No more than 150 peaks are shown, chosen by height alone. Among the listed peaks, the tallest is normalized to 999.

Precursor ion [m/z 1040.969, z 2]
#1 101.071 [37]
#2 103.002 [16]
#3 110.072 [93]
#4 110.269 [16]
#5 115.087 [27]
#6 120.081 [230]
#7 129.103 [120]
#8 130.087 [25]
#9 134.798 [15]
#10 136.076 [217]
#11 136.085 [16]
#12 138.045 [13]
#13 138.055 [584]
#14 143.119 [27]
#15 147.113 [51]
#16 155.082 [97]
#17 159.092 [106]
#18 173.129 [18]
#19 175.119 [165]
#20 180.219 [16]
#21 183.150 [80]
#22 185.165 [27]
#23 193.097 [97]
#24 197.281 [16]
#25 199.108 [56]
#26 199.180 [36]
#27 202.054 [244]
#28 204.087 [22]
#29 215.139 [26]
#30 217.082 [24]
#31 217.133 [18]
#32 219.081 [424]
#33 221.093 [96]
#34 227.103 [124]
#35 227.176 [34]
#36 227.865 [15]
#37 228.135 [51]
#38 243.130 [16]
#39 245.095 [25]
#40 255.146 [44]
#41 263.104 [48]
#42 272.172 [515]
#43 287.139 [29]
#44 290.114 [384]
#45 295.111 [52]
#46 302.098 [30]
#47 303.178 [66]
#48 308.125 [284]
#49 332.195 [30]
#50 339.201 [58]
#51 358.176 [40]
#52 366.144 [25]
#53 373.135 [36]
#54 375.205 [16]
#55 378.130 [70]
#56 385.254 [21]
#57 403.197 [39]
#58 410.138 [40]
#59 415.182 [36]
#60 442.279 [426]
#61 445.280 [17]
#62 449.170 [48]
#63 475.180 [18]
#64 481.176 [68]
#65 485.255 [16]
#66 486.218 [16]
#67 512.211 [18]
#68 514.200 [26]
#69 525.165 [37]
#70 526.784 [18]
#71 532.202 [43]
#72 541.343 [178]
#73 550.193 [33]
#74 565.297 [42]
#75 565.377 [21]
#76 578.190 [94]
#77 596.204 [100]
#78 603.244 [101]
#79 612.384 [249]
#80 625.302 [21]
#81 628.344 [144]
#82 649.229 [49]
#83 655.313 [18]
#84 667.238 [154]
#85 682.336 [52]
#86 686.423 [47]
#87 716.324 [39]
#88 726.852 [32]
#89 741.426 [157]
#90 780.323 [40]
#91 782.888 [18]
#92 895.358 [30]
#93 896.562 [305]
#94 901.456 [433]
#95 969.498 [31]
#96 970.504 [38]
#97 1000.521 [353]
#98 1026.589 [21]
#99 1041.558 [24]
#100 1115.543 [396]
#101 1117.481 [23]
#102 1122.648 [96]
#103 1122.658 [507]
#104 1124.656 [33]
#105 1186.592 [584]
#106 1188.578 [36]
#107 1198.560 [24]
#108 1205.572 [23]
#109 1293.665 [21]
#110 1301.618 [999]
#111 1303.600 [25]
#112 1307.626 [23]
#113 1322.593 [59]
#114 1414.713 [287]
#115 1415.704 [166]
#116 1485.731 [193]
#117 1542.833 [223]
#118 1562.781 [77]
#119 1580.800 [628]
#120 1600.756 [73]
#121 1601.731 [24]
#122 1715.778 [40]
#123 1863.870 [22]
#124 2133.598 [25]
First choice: AM(ox)FDDALDADVC(cam)EAVGLPR 99%
Formula: C87H137N23O32S2
Theoretical neutral mass: 2079.9241 Da
Bonds covered: 17 of 18
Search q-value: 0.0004
Precursor neutral mass: 2079.923 Da
Stretches of unproven order: A1-M2
Assigned peaks:
immonium F	120.081
b2-CH4SO	155.082
y1	175.119
b2	219.081
internal AVG	228.135
y2-NH3	255.146
internal FD	263.104
y2	272.172
internal M(ox)F	295.111
internal DDA	302.098
b3	366.144
internal FDD	378.130
y3	385.254
internal M(ox)FD	410.138
internal DDAL	415.182
y4	442.279
internal FDDA	449.170
b4	481.176
internal M(ox)FDD	525.165
b5-CH4SO	532.202
y5	541.343
b5-H2O	578.190
b5	596.204
b6-CH4SO	603.244
y6	612.384
b6-H2O	649.229
b6	667.238
b7-CH4SO	716.324
y7	741.426
b7	780.323
b8	895.358
y8	901.456
y9	1000.521
y10	1115.543
y11	1186.592
y12	1301.618
y13	1414.713
y13 isotope	1415.704
y14	1485.731
y15	1600.756
y16	1715.778

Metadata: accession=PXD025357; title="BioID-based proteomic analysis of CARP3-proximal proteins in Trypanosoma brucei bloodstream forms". The analysed material came from Trypanosoma brucei. The sample: material: cells; time: bloodstream form. Protease: trypsin. Mass spectrometer used: Q Exactive. Processing: isotope clusters collapsed and converted to charge 1; other peaks left as measured.